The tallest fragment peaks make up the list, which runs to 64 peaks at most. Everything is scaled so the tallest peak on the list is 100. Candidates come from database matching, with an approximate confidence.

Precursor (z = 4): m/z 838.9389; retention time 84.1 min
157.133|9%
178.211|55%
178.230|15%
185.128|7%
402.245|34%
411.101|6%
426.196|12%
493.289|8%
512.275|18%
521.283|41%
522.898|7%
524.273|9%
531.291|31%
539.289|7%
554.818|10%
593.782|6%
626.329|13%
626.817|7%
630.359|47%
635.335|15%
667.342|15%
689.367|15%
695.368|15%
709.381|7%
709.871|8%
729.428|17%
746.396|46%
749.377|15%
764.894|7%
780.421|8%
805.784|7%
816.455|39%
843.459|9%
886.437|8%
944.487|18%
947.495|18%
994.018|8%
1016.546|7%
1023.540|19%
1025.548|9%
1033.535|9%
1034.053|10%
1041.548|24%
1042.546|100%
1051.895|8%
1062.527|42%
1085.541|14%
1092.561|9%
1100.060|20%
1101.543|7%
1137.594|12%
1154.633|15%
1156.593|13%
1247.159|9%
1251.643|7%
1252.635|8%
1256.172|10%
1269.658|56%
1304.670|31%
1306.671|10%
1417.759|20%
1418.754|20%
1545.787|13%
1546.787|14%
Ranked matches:
1. LAQAHPAGPPTLDPVNDLQLK(gg)DMSVVEGGLR | confident
PTMs: a diglycine remnant of ubiquitin on K21 | Chemical formula: C145H238N42O47S | Calculated monoisotopic mass: 3351.7245 Da | Intensity explained: 76% | Bonds covered: 19 of 30 | Source protein: Superkiller complex protein 2 (SKIC2, Q15477) | Residues: 971-1001 | Residues the ladder does not order: L1-A2, Q3-H5, P6-A7, P10-T11, N16-Q19, G28-R31
Matched peaks:
y18++: 1042.546
b13: 1269.658
y6: 630.359
b8: 746.396
y10: 1062.527
b5: 521.283
y8: 816.455
y4: 402.245
y11: 1304.670
y5: 531.291
b11: 1041.548
y12 isotope: 1418.754
y19++: 1100.060
y12: 1417.759
b11-H2O: 1023.540
b11-H2O++: 512.275
y9: 947.495
y16++: 944.487
y7: 729.428
b13++: 635.335
b7: 689.367
internal-PVNDLQ: 667.342
b12: 1154.633
y18+++: 695.368
y20++: 1156.593
b13-H2O++: 626.329
b12-NH3: 1137.594
internal-DPVN: 426.196
internal-PPTLD: 524.273
y18-H2O++: 1033.535
b9: 843.459
a2: 157.133
a5: 493.289
y17++: 994.018
b13-NH3: 1252.635
b13-H2O: 1251.643
b2: 185.128
b13-NH3++: 626.817
y13-NH3++: 764.894
y12++: 709.381

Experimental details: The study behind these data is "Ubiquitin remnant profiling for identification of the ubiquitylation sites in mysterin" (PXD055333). The sample is from Homo sapiens. HEK293T lysates trypsin-digested; K-ε-GG ubiquitin remnant peptides enriched (PTMScan kit); EASY-nLC 1200 C18 120-min gradient; Orbitrap Fusion Lumos DDA, HCD 30%. Sample conditions: strain: HEK293T; material: cells; genotype: mysterin wild type overexpression; extract: K-ε-GG ubiquitin remnant peptide enrichment. The protein sample was treated with trypsin for digestion. The instrument was Orbitrap Fusion Lumos, and the fragmentation method was HCD.